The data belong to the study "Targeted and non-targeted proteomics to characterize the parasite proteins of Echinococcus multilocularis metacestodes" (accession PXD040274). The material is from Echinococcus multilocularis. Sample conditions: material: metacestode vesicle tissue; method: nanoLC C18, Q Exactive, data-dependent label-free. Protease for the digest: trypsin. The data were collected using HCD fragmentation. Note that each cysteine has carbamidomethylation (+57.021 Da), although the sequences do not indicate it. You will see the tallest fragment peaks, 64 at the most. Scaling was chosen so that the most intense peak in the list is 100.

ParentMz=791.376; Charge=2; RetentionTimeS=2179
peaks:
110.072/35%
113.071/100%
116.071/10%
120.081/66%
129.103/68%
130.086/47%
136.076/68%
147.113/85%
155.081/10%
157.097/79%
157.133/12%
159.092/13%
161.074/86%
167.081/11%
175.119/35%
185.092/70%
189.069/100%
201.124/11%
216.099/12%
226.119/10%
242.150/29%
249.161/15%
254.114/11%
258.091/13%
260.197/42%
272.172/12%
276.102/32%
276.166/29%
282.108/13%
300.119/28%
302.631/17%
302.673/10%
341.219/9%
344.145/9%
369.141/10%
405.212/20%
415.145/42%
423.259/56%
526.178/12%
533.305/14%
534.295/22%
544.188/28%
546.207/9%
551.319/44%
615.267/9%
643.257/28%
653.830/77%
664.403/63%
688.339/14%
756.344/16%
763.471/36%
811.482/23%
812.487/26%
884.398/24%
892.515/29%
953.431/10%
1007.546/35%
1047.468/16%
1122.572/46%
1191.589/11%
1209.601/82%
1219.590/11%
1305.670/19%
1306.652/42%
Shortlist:
  GMSPSDDEVLQYIK (confident, 99%)
PTMs: none
Calculated monoisotopic mass: 1580.7392 Da
Matched intensity: 71%
Bonds covered: 12 of 13
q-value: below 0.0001
Protein: Citrate synthase (EmuJ_001028500, A0A068YK77)
Residues the ladder does not order: G1-M2
Fragment ions: 129.103 is y1-H2O, 130.086 is y1-NH3, 136.076 is imm(Y), 147.113 is y1, 157.097 is int. SP-CO, 161.074 is a2, 167.081 is int. SP-H2O, 185.092 is int. SP, 189.069 is b2, 242.150 is int. LQ, 258.091 is b3-H2O, 260.197 is y2, 276.102 is b3, 282.108 is int. PSD-H2O, 300.119 is int. PSD, 341.219 is int. VLQ, 344.145 is int. DEV, 405.212 is int. LQY, 415.145 is int. PSDD, 423.259 is y3, 533.305 is y4-H2O, 534.295 is y4-NH3, 544.188 is int. PSDDE, 551.319 is y4, 643.257 is int. PSDDEV, 653.830 is y11++, 664.403 is y5, 688.339 is y12-H2O++, 763.471 is y6, 892.515 is y7, 1007.546 is y8, 1122.572 is y9, 1191.589 is y10-H2O, 1209.601 is y10, 1306.652 is y11